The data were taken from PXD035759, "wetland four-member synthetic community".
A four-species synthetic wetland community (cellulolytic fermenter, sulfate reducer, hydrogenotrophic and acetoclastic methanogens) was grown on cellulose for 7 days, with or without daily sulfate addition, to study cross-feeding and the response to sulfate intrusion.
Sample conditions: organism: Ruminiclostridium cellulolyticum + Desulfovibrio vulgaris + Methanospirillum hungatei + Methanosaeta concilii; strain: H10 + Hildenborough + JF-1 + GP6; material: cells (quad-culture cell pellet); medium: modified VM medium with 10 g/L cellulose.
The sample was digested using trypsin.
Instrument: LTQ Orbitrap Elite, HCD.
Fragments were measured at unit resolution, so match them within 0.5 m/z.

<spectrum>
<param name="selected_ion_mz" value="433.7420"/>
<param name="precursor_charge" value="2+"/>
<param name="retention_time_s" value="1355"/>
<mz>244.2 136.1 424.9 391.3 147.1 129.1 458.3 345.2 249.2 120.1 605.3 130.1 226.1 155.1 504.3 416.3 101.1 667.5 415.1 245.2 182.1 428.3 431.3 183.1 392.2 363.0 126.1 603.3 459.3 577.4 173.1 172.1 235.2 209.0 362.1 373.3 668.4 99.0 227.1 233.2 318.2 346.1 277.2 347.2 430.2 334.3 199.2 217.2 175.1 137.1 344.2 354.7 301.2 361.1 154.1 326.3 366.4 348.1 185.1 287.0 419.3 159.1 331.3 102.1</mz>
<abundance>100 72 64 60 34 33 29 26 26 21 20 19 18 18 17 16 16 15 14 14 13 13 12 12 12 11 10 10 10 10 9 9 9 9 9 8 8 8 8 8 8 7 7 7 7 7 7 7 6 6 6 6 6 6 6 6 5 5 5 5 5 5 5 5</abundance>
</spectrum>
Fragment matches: 147.1 y1; 244.2 y2; 391.3 y3; 504.3 y4; 667.5 y5; 334.3 y5 2+; 129.1 y1-H2O; 226.1 y2-H2O; 373.3 y3-H2O; 182.1 b2-H2O; 345.2 b3-H2O; 458.3 b4-H2O; 605.3 b5-H2O; 101.1 a1; 172.1 a2; 424.9 precursor-H2O 2+; 120.1 immonium F; 136.1 immonium Y; 392.2 y3 isotope; 668.4 y5 isotope
Matches: {"QAYIFPK": "near certain"}
PTMs: none
Molecular formula: C43H63N9O10
Calculated mass: 865.4698 Da
Share of listed intensity explained: 60%
Bonds covered: 5 of 6
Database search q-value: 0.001
From protein: Peptidase M15B and M15C DD-carboxypeptidase VanY/endolysin (Ccel_1487, B8I214)
Position in protein: 11-17
Organism: Ruminiclostridium cellulolyticum
Cleavage: one end was not made by the enzyme